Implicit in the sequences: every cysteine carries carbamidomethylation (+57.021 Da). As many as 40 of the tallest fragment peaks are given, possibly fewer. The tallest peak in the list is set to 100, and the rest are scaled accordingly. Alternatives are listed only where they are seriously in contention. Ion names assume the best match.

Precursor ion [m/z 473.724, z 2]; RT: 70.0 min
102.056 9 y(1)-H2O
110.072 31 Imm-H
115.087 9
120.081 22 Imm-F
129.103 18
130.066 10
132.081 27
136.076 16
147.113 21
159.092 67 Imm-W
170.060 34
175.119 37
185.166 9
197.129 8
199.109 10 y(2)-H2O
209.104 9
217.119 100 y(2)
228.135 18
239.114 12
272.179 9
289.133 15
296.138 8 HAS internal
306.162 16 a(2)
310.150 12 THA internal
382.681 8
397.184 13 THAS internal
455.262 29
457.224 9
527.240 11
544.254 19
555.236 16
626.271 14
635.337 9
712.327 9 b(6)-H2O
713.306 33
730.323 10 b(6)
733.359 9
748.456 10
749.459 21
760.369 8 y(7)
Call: WFTHASPT 40% or anything else 60%
Measured neutral mass: 945.433 Da

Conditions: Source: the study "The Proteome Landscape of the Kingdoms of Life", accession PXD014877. Recorded for this sample: organism: Gallus gallus; fraction: high-pH fraction 7. Protein cleavage by trypsin. MS/MS on Q Exactive, fragmentation by HCD.